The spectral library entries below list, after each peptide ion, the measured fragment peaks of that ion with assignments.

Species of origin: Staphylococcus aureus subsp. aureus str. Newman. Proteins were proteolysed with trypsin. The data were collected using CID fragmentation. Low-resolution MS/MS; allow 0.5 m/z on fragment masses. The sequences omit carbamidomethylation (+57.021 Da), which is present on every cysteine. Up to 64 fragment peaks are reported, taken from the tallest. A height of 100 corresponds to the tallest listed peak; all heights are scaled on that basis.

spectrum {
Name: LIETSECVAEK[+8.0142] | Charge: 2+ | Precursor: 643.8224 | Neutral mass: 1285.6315
#mass  INTENSITY  ion
199.20  12  a2
227.17  12  b2
270.25  6
341.26  7
355.21  9  y3
356.24  6
385.26  7
457.43  6  b4
459.11  12
478.46  5
508.69  8
512.67  6
528.64  7
530.82  7  y9^2
537.17  43
537.86  8
570.41  5
576.66  45
587.42  10  y10^2
592.32  7
593.73  8
598.62  8
599.65  7
607.46  6
608.27  15
609.73  7
610.42  9
612.27  7
613.36  8
614.38  10  y5
615.46  6
616.77  10
621.60  17
622.68  6
625.60  41
626.51  22
628.72  6
634.72  100  prec-18^2
635.52  8
743.47  20  y6
746.57  6
750.52  9
795.86  15
796.63  5
802.24  10
803.40  6
811.19  9
830.46  24  y7
859.48  12
860.50  15
861.67  9
864.75  8
901.57  6
916.52  29
917.56  40
918.54  11
930.80  7
931.55  37  y8
932.45  8
1042.53  15  y9-18
1059.59  13
1060.58  81  y9
1073.63  15
1132.74  6  b10
}
Confidence: firm, 99%

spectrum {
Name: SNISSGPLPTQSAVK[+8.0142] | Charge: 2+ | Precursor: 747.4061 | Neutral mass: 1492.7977
#mass  INTENSITY  ion
287.19  3  a3
315.18  11  b3
341.21  3
402.19  7  b4
412.36  7  y4
435.94  3
453.26  5
471.33  6  b5-18
472.35  3
474.96  4  y9^2
489.37  6  b5
493.31  4
510.42  9
511.28  7
528.36  15  b6-18
529.31  8
546.32  15  b6
547.44  3  b6 13C
589.62  3
590.40  14  y12^2
625.50  4  b7-18
627.51  4
628.92  5
637.93  5
646.89  21  y13^2
655.52  3
672.54  5
682.63  8
683.43  78
694.72  3
700.60  3
703.53  5
720.49  22  y7-18
721.42  16
728.63  5
729.53  31
730.46  4
737.69  12
738.50  100
756.43  4  b8
810.53  4
851.65  5  y8
947.79  11
948.64  90  y9
949.46  4  y9 13C
1004.71  5
1005.67  70  y10
1006.65  7  y10 13C
1074.69  4  y11-18
1082.62  4  b11
1091.82  4
1092.71  41  y11
1125.80  3
1126.76  4
1143.74  5
1161.81  5  y12-18
1169.61  5  b12
1178.81  5
1179.74  46  y12
1240.81  3  b13
1292.81  3  y13
1321.71  3  b14-18
1323.01  4
1339.79  7  b14
}
Confidence: firm, 99%

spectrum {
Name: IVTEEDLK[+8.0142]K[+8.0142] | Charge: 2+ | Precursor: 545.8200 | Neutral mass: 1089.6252
#mass  INTENSITY  ion
185.11  9  a2
213.14  10  b2
314.31  2
343.26  4
345.18  3
349.26  2
359.28  2
404.38  5  y3
412.32  2
416.35  2
425.39  2  b4-18
426.40  2
430.89  4
439.67  36  y7^2
440.39  3
467.28  2
473.59  2
479.59  2
480.44  4
483.45  2
488.21  2
489.29  17  y8^2
493.12  2
495.70  2
500.47  3
501.35  2
502.55  2
510.21  2
511.57  2
514.44  2
518.48  3
519.43  3  y4
523.07  2
524.07  3
527.49  19
528.35  8
529.37  3
530.35  4
531.23  2
532.31  2
533.39  3
536.65  58  prec-18^2
537.39  6
572.37  2
643.25  2
647.52  2
648.51  7  y5
687.45  3  b6
718.17  2
724.47  2
776.56  2
777.49  8  y6
782.56  2
800.48  2  b7
860.60  4  y7-18
862.53  2
877.61  15
878.57  100  y7
879.56  3  y7 13C
918.61  2
935.61  2
936.73  2
954.72  2
977.77  5  y8
}
Confidence: firm, 99%

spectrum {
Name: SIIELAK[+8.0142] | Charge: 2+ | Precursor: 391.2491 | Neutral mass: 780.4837
#mass  INTENSITY  ion
128.14  2
159.10  2
173.09  33  a2
187.11  2
201.07  17  b2
291.20  1
314.23  2  b3
339.24  1  y3
373.26  1
374.25  2
382.23  9  prec-18^2
468.31  6  y4
581.37  100  y5
595.46  9
}
Confidence: firm, 98%

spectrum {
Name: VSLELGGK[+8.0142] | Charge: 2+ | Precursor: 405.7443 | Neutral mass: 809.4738
#mass  INTENSITY  ion
141.11  1
159.03  10  a2
187.04  25  b2
211.14  1
212.01  1
228.12  3
229.18  2
265.12  1
269.14  4  y3
277.04  1
282.10  8  b3-18
291.08  1
291.80  2
312.68  7  y6^2
318.30  1
340.41  3
341.44  1
348.15  3
355.41  1
356.33  3  y7^2
363.54  1
366.42  1
370.28  1
374.22  1
375.40  1
377.38  2
381.11  1
382.28  10  y4
383.48  1
387.35  4
388.22  2
389.18  1
391.46  3
393.57  1
396.63  50  prec-18^2
399.76  1
429.32  4  b4
443.30  1
456.28  2
462.14  8
477.87  2
478.98  1
506.79  2
510.39  2
511.32  20  y5
518.42  1
524.26  2
534.37  2
542.54  3
557.85  1
565.41  1
566.41  1
581.43  5  b6-18
582.43  8
583.41  3
599.50  1
623.45  10
624.42  100  y6
693.53  4  y7-18
695.44  1
697.06  1
710.46  4
711.46  44  y7
721.39  4
}
Confidence: firm, 99%

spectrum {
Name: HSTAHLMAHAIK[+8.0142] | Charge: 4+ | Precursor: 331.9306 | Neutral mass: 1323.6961
#mass  INTENSITY  ion
110.09  25  immonium H
136.06  17
137.12  14
155.11  8  y1
185.21  8
217.15  8
225.05  5  b2
233.15  7
234.13  8
238.79  6  y4^2
245.25  6
253.83  8
258.49  8
264.24  8
267.81  40  b5^2
274.36  5
286.16  6
287.28  7
288.25  7
296.21  9
302.18  12
303.22  7
304.24  10
309.36  7
310.36  32  y8^3
313.28  14
314.26  55
315.29  12
320.29  74
321.07  8
322.61  33
323.41  45
324.37  11
325.55  6
339.40  29
340.27  5
353.38  13  b10^3
367.56  7
375.78  8
379.21  16  b4-18
380.50  6
381.65  16
387.35  9
388.43  11
389.89  17  b7^2
390.97  17
396.23  45  y7^2
396.98  100
398.02  8
400.13  12
404.65  5
416.36  12  b8-18^2
425.42  41  b8^2
440.45  7
446.67  8
449.35  9
464.95  10  y8^2
479.65  7
494.00  18  b9^2
500.55  8  y9^2
529.51  16  b10^2
534.37  7  b5
547.46  17  y5
678.50  5  y6
}
Confidence: firm, 99%